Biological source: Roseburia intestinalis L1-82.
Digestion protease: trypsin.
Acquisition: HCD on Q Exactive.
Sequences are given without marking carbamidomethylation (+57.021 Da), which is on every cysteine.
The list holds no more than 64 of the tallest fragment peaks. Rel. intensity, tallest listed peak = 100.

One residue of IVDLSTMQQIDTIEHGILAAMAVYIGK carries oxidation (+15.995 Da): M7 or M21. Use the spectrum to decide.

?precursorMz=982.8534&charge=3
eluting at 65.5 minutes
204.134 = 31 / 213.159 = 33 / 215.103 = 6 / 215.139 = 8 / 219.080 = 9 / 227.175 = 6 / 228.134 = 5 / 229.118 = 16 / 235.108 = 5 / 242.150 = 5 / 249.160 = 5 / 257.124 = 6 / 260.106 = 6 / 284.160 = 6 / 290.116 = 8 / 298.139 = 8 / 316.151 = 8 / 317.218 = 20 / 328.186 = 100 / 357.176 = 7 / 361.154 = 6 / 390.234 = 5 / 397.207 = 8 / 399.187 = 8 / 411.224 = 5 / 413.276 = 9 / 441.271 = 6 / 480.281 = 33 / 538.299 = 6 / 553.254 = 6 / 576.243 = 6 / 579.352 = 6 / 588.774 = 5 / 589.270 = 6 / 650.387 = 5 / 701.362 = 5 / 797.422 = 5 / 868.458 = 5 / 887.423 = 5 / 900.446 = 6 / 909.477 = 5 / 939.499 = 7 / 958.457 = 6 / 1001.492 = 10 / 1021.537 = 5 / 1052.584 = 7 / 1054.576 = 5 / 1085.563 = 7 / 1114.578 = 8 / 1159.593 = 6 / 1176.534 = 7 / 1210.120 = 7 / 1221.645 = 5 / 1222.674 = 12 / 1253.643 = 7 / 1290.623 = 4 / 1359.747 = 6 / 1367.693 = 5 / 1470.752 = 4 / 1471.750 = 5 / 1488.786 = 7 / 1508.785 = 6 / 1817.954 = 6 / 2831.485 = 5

Answer: M21 (IVDLSTMQQIDTIEHGILAAM[Oxidation]AVYIGK). Putting the modification on M21 matches y9 at 939.499, y10 at 1052.584 and y14 at 1488.786; putting it on M7 does not.

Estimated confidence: high
Fragment annotation:
m/z 204.134: y2
m/z 213.159: b2
m/z 215.103: internal-VD
m/z 215.139: internal-TI
m/z 219.080: internal-AM[Oxidation]
m/z 227.175: internal-IL
m/z 229.118: internal-DL
m/z 242.150: internal-QI
m/z 257.124: internal-QQ
m/z 260.106: internal-MQ
m/z 290.116: internal-AAM[Oxidation]
m/z 298.139: internal-DLS-H2O
m/z 316.151: internal-DLS
m/z 317.218: y3
m/z 328.186: b3
m/z 357.176: internal-QID
m/z 361.154: internal-TMQ
m/z 413.276: a4
m/z 441.271: b4
m/z 480.281: y4
m/z 579.352: y5
m/z 650.387: y6
m/z 797.422: y7
m/z 868.458: y8
m/z 909.477: y17^2
m/z 939.499: y9
m/z 1021.537: y19-NH3^2
m/z 1052.584: y10
m/z 1085.563: y20-NH3^2
m/z 1159.593: y21^2
m/z 1210.120: y22^2
m/z 1221.645: y23-CH4SO^2
m/z 1253.643: y23^2
m/z 1359.747: y13
m/z 1367.693: y25^2
m/z 1471.750: y14-NH3
m/z 1488.786: y14
m/z 1817.954: y17